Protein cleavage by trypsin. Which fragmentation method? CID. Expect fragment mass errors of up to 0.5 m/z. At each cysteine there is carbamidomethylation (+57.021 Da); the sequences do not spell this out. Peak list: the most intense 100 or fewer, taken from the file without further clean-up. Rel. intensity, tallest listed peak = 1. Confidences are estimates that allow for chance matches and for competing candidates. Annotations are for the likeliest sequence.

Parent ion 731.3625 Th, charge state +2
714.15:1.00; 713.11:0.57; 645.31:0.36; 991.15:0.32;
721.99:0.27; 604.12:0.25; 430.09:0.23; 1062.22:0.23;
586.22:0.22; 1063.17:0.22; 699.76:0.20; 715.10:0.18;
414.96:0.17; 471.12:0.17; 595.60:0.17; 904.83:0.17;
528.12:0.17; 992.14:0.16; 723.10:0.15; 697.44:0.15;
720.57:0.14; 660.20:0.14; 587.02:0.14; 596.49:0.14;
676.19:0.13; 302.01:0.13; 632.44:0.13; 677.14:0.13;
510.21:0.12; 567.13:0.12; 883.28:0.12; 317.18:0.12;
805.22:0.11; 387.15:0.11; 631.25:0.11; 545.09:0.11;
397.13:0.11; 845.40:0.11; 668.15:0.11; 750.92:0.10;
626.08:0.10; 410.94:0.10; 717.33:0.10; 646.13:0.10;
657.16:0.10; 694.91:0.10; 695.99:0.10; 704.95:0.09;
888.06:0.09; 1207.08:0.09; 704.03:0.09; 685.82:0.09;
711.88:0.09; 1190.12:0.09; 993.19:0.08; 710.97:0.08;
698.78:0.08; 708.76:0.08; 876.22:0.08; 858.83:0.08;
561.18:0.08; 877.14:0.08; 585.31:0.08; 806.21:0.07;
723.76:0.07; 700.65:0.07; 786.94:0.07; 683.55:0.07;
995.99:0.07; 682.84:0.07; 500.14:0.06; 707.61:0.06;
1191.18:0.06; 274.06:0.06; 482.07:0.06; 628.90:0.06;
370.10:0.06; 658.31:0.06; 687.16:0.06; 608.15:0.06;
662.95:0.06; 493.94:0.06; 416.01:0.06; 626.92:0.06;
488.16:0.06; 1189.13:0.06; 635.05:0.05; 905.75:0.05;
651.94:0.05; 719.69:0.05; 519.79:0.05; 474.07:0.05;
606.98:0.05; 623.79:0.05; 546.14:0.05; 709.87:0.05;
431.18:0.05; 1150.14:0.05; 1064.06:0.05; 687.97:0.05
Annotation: 274.06 y2; 370.10 y3-NH3; 387.15 y3; 471.12 b5; 474.07 y4; 561.18 y5; 586.22 b6; 595.60 y11++; 645.31 y12++; 657.16 b7; 676.19 y6; 805.22 y7; 876.22 y8; 883.28 b9-H2O; 991.15 y9; 992.14 y9 M+1; 1062.22 y10
Best candidate: TAVQADAEDSSIVR
Estimated confidence: near certain
Chemical formula: C59H100N18O25
Error: -0.2 ppm
Cleavages seen: 11 of 13
Measured neutral mass: 1460.710 Da